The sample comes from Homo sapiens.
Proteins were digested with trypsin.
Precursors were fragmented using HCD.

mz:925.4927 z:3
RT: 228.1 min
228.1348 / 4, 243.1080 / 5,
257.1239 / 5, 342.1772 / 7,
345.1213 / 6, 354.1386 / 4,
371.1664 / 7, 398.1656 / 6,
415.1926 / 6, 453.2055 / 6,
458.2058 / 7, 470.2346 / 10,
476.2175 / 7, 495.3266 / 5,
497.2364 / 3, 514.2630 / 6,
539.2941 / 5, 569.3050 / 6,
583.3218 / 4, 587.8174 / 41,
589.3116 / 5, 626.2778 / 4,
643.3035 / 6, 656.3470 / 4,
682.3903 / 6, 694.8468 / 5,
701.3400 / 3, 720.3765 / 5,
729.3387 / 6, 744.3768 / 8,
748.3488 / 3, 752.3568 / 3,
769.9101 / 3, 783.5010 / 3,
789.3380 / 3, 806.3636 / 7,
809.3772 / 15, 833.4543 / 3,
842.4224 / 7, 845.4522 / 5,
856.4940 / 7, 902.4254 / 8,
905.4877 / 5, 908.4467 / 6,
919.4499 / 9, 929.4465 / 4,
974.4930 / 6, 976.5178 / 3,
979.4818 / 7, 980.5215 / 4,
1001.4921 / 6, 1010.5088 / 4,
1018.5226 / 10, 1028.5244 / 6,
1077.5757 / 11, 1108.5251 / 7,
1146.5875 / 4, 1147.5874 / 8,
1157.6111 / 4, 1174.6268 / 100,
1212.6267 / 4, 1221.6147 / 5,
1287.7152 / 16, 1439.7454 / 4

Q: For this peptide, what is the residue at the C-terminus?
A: Lysine [K].

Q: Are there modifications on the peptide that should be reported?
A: Yes (carbamylation on the N-terminus and carbamidomethylation on C17).

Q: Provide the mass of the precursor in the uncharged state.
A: Neutral mass = 3 × (m/z − 1.00728) = 2773.456 Da.

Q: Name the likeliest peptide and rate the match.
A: [Carbamyl]-KDQVEYLVQQNVIPPFC[Carbamidomethyl]NLLSVK 99%

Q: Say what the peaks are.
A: 1174.6268 is y10, 587.8174 is y10²⁺, 1287.7152 is y11, 1077.5757 is y9, 1018.5226 is b8, 470.2346 is int VQQN, 919.4499 is b7, 744.3768 is b12²⁺, 902.4254 is b7-NH3, 806.3636 is b6, 371.1664 is int QQN, 342.1772 is int QNV, 643.3035 is b5, 514.2630 is b4, 398.1656 is b3-NH3, 415.1926 is b3, 729.3387 is int PPFC[Carbamidomethyl]NL, 1001.4921 is b8-NH3, 257.1239 is int QQ, 243.1080 is int QN, 539.2941 is y9²⁺, 1221.6147 is b20²⁺, 694.8468 is b11²⁺, 1146.5875 is b9, 1157.6111 is y10-NH3, 980.5215 is y8, 626.2778 is b5-NH3, 1212.6267 is b20-H2O²⁺, 228.1348 is int QV, 789.3380 is b6-NH3, 497.2364 is b4-NH3, 833.4543 is y7

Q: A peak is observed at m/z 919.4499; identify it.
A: You are looking at b7 at m/z 919.4499, which corresponds to the first 7 residues (KDQVEYL), charge 1+.